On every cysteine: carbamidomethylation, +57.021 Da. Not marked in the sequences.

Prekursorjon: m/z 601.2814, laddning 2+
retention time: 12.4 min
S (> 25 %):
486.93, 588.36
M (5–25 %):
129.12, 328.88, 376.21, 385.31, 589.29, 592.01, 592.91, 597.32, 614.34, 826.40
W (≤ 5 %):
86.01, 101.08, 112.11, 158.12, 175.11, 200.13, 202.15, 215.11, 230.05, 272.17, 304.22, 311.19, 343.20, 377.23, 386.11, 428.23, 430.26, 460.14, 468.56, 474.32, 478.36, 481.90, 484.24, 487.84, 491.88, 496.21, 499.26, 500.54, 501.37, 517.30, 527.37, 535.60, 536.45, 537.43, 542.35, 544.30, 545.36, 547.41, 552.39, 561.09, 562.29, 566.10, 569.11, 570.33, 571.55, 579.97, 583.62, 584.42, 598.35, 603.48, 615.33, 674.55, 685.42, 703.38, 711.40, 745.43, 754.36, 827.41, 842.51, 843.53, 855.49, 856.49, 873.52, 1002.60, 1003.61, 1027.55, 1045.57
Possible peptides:
#1 NDIRDPDGSGR, probability 99%
Elemental formula: C46H76N18O20; Monoisotopic mass: 1200.5483 Da; Error: -0.1 ppm; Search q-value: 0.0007; Protein match: Serine/threonine-protein phosphatase (TGME49_290170, S8GHS2); Location: 808-818; Organism: Toxoplasma gondii; Precursor neutral mass: 1200.548 Da
Annotation: 175.11 is y1; 376.21 is y4; 588.36 is y6; 703.38 is y7; 430.26 is y8^2; 486.93 is y9^2; 544.30 is y10^2; 230.05 is b2; 614.34 is b5; 826.40 is b7; 570.33 is y6-18; 597.32 is b5-17; 592.01 is precursor-18^2; 377.23 is y4 M+1; 589.29 is y6 M+1; 598.35 is b5-17 M+1; 615.33 is b5 M+1; 827.41 is b7 M+1

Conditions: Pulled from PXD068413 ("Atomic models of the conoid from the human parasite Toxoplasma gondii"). Sample from Toxoplasma gondii. The enzyme used for digestion was trypsin. The peptides were measured on Orbitrap Eclipse. Expect fragment mass errors of up to 0.5 m/z.